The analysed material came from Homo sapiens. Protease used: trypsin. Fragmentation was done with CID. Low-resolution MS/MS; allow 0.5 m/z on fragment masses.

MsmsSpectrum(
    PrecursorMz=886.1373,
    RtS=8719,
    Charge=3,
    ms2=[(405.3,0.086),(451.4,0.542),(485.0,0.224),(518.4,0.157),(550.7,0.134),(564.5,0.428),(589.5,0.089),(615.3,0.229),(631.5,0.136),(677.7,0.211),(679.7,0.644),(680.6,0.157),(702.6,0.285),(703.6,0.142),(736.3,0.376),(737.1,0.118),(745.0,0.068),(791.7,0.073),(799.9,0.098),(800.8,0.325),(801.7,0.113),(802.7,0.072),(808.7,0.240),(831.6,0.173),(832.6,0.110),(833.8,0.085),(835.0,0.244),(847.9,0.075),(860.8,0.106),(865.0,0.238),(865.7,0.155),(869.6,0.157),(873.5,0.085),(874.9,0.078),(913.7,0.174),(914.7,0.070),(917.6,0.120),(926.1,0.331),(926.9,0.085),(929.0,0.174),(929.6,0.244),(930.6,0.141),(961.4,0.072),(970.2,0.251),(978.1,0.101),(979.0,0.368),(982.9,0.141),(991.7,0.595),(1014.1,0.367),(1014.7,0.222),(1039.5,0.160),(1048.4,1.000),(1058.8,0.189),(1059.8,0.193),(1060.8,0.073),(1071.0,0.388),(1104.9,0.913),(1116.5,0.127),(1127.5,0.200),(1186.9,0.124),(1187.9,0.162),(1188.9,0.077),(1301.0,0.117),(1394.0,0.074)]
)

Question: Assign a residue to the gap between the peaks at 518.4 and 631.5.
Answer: Delta = 113.1; match: leucine or isoleucine (L/I) (residue mass 113.1).

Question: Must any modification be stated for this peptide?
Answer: Yes, list a TMTpro tag on the N-terminus.

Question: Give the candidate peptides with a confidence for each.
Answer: (tmtpro)-NAVLEHMEELQEQVALLTER
Confidence: confident, 99%
Alternative assignments: -

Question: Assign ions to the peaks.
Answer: 405.3 [y(3)]; 485.0 [b(6)²⁺]; 518.4 [y(4)]; 550.7 [b(7)²⁺]; 589.5 [b(3)]; 615.3 [b(8)²⁺]; 631.5 [y(5)]; 679.7 [b(9)²⁺]; 702.6 [y(6) or b(4)]; 736.3 [b(10)²⁺]; 799.9 [b(11)²⁺]; 831.6 [b(5)]; 832.6 [b(5) isotope]; 913.7 [y(15)²⁺]; 929.6 [y(8)]; 930.6 [y(8) isotope]; 978.1 [y(16)²⁺ or b(14)²⁺]; 1058.8 [y(9)]; 1186.9 [y(10)]

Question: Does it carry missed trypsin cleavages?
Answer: None.

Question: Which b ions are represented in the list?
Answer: b3, b5, b6, b7, b8, b9, b10 and b11.

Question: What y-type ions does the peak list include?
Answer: y3, y4, y5, y8, y9, y10 and y15.

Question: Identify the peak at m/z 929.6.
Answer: Ion: y(8). m/z: 929.6. Corresponds to the last 8 residues (QVALLTER), charge 1+.